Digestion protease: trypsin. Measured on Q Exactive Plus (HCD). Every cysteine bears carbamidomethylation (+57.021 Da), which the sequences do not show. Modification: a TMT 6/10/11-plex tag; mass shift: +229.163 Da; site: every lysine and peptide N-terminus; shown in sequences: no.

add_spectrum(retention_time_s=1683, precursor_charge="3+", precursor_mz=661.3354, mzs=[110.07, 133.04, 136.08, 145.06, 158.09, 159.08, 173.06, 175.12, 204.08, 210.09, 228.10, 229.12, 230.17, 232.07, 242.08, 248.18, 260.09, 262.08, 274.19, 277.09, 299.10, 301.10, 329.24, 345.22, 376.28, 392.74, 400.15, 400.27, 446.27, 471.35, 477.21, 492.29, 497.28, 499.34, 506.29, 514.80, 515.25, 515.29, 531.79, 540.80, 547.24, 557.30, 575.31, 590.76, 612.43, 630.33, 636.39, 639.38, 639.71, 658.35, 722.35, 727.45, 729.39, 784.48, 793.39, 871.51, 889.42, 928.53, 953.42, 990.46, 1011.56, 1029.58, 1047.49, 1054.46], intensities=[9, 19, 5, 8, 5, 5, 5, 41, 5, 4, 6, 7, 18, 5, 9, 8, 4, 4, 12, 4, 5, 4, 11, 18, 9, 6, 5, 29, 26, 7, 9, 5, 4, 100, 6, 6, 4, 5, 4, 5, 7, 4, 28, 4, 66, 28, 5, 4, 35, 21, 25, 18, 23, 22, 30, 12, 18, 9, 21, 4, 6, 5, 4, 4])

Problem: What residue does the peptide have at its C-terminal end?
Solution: That is arginine (R).

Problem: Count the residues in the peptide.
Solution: A total of 17 residues.

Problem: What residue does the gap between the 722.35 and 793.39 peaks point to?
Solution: Gap 71.04: alanine (A), residue mass 71.04.

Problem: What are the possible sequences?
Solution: VAVIN(deam)GSGTCAM(ox)ETAVR
Confidence: almost certain, 99%
Lower-ranked matches: -

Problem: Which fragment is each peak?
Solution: 133.04 -> Imm-C(cam), 145.06 -> int GS, 158.09 -> y1-NH3, 159.08 -> int GT, 173.06 -> int N(deam)G, 175.12 -> y1, 204.08 -> int CA-CO, 229.12 -> int IN(deam), 230.17 -> whole tag, 232.07 -> int CA, 242.08 -> int N(deam)GS-H2O, 260.09 -> int N(deam)GS, 262.08 -> int TC, 274.19 -> y2, 277.09 -> int M(ox)E, 329.24 -> b1, 345.22 -> y3, 400.27 -> b2, 446.27 -> y4, 471.35 -> a3, 477.21 -> y8^2, 499.34 -> b3, 547.24 -> y10-H2O^2, 557.30 -> y5-H2O, 575.31 -> y5, 590.76 -> y11-H2O^2, 612.43 -> b4, 658.35 -> y6-CH4SO, 722.35 -> y6, 727.45 -> b5, 729.39 -> y7-CH4SO, 784.48 -> b6, 793.39 -> y7, 871.51 -> b7, 889.42 -> y8-CH4SO, 928.53 -> b8, 953.42 -> y8, 990.46 -> y9-CH4SO, 1011.56 -> b9-H2O, 1029.58 -> b9, 1047.49 -> y10-CH4SO, 1054.46 -> y9

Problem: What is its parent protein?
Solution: Alanine--glyoxylate aminotransferase family protein (E8L03_19255, A0ABX6NMI2), residues 64 to 80; the same sequence is also encoded elsewhere (other genes: 1).

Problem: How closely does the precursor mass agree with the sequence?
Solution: Calculated m/z: 661.3343; error: +1.6 ppm.

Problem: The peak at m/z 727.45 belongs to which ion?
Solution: m/z 727.45 is due to b5, that is, the first 5 residues (VAVIN), charge 1+.